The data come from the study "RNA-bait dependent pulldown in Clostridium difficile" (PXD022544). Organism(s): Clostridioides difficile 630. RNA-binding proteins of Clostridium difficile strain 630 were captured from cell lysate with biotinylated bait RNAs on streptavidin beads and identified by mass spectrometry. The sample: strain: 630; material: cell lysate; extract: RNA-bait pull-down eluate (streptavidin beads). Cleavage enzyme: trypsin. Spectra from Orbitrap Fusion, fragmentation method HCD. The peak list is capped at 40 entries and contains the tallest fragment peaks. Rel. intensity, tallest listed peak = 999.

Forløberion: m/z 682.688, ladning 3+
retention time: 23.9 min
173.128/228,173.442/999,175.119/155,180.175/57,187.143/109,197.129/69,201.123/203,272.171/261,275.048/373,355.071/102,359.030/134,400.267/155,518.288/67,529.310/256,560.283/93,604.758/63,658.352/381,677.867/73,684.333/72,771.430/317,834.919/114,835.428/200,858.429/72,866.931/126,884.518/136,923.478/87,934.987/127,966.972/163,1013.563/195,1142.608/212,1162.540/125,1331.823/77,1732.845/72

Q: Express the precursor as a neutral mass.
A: 2045.042 Da, the result of (m/z minus 1.00728) times 3.

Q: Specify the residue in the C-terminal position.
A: Arginine, R.

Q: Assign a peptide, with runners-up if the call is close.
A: LSLGEEM[Oxidation]KEEIIEEKPR [near certain, 99%]

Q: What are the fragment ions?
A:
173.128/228 [a2],173.442/999 [?],175.119/155 [y1],180.175/57 [?],187.143/109 [?],197.129/69 [?],201.123/203 [b2],272.171/261 [y2],275.048/373 [?],355.071/102 [?],359.030/134 [?],400.267/155 [y3],518.288/67 [?],529.310/256 [y4],560.283/93 [?],604.758/63 [?],658.352/381 [y5],677.867/73 [?],684.333/72 [?],771.430/317 [y6],834.919/114 [?],835.428/200 [?],858.429/72 [?],866.931/126 [y14(2+)],884.518/136 [y7],923.478/87 [y15(2+)],934.987/127 [y16-CH4SO(2+)],966.972/163 [y16(2+)],1013.563/195 [y8],1142.608/212 [y9],1162.540/125 [b10],1331.823/77 [?],1732.845/72 [y14]

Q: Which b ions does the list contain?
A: b2 and b10.

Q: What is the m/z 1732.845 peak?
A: The ion at m/z 1732.845 is y14, corresponding to the last 14 residues (GEEMKEEIIEEKPR), charge 1+.